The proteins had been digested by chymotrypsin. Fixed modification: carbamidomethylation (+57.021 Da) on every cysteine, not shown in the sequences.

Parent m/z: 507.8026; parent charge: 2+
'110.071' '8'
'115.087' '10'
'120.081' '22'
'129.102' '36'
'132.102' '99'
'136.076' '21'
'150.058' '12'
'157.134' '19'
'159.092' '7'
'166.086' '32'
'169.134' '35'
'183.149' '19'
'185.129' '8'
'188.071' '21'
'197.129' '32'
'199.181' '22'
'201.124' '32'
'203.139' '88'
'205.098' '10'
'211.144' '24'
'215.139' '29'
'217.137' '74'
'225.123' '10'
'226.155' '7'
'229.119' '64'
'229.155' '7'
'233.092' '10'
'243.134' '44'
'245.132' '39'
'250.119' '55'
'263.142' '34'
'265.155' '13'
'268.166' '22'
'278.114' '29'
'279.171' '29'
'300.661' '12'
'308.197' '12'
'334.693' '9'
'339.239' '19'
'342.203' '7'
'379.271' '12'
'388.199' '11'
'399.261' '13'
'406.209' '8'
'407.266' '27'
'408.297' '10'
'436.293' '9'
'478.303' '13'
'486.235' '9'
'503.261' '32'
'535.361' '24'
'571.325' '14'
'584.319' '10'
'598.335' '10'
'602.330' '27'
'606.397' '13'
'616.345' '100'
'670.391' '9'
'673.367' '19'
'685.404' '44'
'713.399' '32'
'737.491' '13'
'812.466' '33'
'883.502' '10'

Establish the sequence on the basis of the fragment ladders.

The neutral mass calculated from the precursor m/z 507.8026 and charge 2+ is 1013.591 Da.

y series | from C-terminus | start H2O + H+ (19.018):
y1 132.102: +113.084 = L/I
y2 203.139: +71.037 = A
y4 399.261: +196.122 = a mass that would fit P + V
y? 737.491: +338.230 = a stretch that the mass alone does not identify
Taking the last y ion from MH+ leaves 277.11 = a mass that would fit N + Y

Reading the b ions from the N-terminus, with a proton (1.007) as the start:
b2 278.114: +277.107 = a mass that would fit N + Y
b3 406.209: +128.095 = K
b4 503.261: +97.052 = P
b5 616.345: +113.084 = L/I
b6 713.399: +97.054 = P
b7 812.466: +99.067 = V
b8 883.502: +71.036 = A
From the final b ion to the full peptide (MH+, water subtracted): 113.09 = L/I

From these steps alone: <gap 277.107>KPLPVAL. Each L may be isoleucine.

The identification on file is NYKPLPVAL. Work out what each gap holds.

277.107: NY, 277.106 by calculation
The whole peptide comes to 1013.591 Da, against 1013.591 measured.

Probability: 99%
Ion assignments:
616.35 b5
132.10 y1
203.14 y2
250.12 a2
685.40 a6
812.47 b7
713.40 b6
503.26 b4
278.11 b2
407.27 int PLPV
268.17 int PVA
136.08 immonium Y
339.24 int KPL
478.30 int PLPVA
399.26 y4
737.49 y7
308.20 int PLP
388.20 b3-H2O
883.50 b8
598.34 b5-H2O
436.29 int KPLP
486.24 b4-NH3
406.21 b3
185.13 y2-H2O